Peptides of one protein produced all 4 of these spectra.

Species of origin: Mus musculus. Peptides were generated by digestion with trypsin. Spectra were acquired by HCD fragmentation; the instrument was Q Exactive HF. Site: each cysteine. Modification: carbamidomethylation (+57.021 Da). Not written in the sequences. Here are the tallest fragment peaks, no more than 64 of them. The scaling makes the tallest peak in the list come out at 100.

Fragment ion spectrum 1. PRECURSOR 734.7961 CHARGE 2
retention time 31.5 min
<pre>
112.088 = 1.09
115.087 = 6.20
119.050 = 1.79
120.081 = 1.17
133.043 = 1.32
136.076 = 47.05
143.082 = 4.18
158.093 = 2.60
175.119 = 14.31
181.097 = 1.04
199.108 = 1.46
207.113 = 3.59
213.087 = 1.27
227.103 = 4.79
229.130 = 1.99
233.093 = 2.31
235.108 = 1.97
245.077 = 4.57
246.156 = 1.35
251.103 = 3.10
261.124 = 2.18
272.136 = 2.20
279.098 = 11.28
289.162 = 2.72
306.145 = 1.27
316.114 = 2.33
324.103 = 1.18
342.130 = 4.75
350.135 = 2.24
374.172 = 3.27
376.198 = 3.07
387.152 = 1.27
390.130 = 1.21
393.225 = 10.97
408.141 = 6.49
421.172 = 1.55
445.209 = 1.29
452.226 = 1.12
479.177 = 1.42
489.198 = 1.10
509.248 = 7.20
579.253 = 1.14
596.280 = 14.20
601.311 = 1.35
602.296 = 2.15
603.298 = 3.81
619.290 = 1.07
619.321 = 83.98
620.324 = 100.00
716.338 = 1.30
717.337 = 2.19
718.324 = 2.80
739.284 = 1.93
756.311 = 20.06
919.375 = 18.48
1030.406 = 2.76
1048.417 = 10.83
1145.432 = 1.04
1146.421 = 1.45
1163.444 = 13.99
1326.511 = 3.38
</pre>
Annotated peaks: 175.119 -> y1 | 289.162 -> y2 | 452.226 -> y3 | 509.248 -> y4 | 596.280 -> y5 | 756.311 -> y6 | 919.375 -> y7 | 1048.417 -> y8 | 1163.444 -> y9 | 1326.511 -> y10 | 143.082 -> b2 | 306.145 -> b3 | 421.172 -> b4 | 158.093 -> y1-NH3 | 272.136 -> y2-NH3 | 579.253 -> y5-NH3 | 739.284 -> y6-NH3 | 1030.406 -> y8-H2O | 1145.432 -> y9-H2O | 1146.421 -> y9-NH3 | 115.087 -> a2 | 350.135 -> int(AYD) | 390.130 -> int(YDE-H2O) | 408.141 -> int(YDE) | 479.177 -> int(AYDE) | 112.088 -> imm(R-NH3) | 133.043 -> imm(C(cam)) | 136.076 -> imm(Y)
Ranked matches:
* AAYDEYCSGYNR (0.99)

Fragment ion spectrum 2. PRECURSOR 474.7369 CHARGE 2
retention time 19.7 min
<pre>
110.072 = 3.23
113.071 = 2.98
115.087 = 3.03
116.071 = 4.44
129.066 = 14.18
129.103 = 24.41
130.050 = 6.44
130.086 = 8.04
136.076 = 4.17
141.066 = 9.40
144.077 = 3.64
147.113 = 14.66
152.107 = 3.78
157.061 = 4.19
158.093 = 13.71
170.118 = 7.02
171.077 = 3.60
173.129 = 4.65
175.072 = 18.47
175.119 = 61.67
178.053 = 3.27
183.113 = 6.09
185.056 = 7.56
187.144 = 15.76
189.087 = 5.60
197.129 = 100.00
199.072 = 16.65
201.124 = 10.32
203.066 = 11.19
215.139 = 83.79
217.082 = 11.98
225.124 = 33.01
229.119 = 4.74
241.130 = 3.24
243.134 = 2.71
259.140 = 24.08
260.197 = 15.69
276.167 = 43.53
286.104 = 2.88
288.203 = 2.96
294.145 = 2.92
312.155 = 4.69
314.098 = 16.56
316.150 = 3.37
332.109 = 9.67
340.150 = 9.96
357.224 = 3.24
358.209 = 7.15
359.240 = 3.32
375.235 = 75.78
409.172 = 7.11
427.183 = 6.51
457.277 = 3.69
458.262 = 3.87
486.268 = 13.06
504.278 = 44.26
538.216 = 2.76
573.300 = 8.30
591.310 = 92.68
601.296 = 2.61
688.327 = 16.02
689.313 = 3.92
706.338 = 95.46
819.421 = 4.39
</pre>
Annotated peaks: 175.119 -> y1 | 276.167 -> y2 | 375.235 -> y3 | 504.278 -> y4 | 591.310 -> y5 | 706.338 -> y6 | 819.421 -> y7 | 243.134 -> b2 | 158.093 -> y1-NH3 | 259.140 -> y2-NH3 | 357.224 -> y3-H2O | 358.209 -> y3-NH3 | 486.268 -> y4-H2O | 573.300 -> y5-H2O | 688.327 -> y6-H2O | 689.313 -> y6-NH3 | 225.124 -> b2-H2O | 340.150 -> b3-H2O | 427.183 -> b4-H2O | 215.139 -> a2 | 173.129 -> int(VT-CO) | 175.072 -> int(DS-CO) | 183.113 -> int(VT-H2O) | 185.056 -> int(DS-H2O) | 189.087 -> int(SE-CO) | 199.072 -> int(SE-H2O) | 201.124 -> int(VT) | 203.066 -> int(DS) | 217.082 -> int(SE) | 229.119 -> int(LD) | 314.098 -> int(DSE-H2O) | 316.150 -> int(LDS) | 332.109 -> int(DSE)
Ranked matches:
* ELDSEVTR (0.99)

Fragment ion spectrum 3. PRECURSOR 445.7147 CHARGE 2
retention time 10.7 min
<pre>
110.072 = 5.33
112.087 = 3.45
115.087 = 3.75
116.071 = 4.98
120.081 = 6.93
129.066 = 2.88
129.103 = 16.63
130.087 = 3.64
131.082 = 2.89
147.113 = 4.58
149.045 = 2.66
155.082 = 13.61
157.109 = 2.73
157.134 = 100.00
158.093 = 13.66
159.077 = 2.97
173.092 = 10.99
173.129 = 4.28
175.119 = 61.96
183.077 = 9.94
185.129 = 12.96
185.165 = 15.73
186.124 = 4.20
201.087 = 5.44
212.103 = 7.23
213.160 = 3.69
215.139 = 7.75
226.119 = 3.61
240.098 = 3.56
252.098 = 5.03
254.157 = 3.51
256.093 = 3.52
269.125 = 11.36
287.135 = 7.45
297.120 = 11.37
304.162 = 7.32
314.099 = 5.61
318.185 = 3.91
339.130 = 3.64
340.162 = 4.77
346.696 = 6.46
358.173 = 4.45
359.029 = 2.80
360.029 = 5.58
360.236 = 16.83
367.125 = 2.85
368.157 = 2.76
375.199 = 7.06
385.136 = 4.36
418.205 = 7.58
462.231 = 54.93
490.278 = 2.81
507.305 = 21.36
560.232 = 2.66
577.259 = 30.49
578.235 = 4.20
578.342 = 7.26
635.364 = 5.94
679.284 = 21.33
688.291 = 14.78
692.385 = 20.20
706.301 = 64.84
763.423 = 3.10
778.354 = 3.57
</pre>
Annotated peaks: 175.119 -> y1 | 304.162 -> y2 | 375.199 -> y3 | 462.231 -> y4 | 577.259 -> y5 | 706.301 -> y6 | 185.129 -> b2 | 157.109 -> y1-H2O | 158.093 -> y1-NH3 | 287.135 -> y2-NH3 | 358.173 -> y3-NH3 | 560.232 -> y5-NH3 | 688.291 -> y6-H2O | 157.134 -> a2 | 131.082 -> int(SA-CO) | 159.077 -> int(SA) | 173.092 -> int(AE-CO) | 183.077 -> int(AE-H2O) | 201.087 -> int(AE) | 112.087 -> imm(R-NH3)
Ranked matches:
* AIEDSAER (0.99)

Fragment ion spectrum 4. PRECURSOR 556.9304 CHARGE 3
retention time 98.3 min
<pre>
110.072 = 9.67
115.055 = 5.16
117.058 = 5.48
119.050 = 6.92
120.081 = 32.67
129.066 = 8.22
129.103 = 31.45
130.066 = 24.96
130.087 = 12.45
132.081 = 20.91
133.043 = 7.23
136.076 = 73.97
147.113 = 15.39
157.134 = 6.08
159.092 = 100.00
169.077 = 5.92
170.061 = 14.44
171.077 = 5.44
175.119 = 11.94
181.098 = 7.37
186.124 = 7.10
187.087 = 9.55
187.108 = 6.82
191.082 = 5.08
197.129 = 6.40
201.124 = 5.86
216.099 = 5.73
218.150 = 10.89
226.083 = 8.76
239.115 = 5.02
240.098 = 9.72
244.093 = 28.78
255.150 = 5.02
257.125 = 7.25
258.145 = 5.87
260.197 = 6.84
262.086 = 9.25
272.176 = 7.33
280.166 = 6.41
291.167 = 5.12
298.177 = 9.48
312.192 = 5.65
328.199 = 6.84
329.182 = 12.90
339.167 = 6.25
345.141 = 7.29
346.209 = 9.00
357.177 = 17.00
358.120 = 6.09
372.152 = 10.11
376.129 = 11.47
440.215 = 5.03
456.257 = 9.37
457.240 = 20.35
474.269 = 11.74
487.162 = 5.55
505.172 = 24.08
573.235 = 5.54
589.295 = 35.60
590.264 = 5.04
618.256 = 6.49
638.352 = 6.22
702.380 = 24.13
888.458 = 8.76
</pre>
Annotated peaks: 147.113 -> y1 | 218.150 -> y2 | 346.209 -> y3 | 474.269 -> y4 | 589.295 -> y5 | 702.380 -> y6 | 888.458 -> y7 | 262.086 -> b2 | 376.129 -> b3 | 505.172 -> b4 | 618.256 -> b5 | 129.103 -> y1-H2O | 130.087 -> y1-NH3 | 201.124 -> y2-NH3 | 328.199 -> y3-H2O | 329.182 -> y3-NH3 | 456.257 -> y4-H2O | 457.240 -> y4-NH3 | 358.120 -> b3-H2O | 487.162 -> b4-H2O | 133.043 -> a1 | 590.264 -> a5 | 216.099 -> int(TN) | 226.083 -> int(NE-H2O) | 244.093 -> int(NE) | 257.125 -> int(QQ) | 339.167 -> int(NEL-H2O) | 345.141 -> int(TNE) | 357.177 -> int(NEL) | 372.152 -> int(DQQ) | 136.076 -> imm(Y) | 159.092 -> imm(W)
Ranked matches:
* CTNELYWLDQQAK (0.99)

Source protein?
Periplakin (Ppl, Q9R269).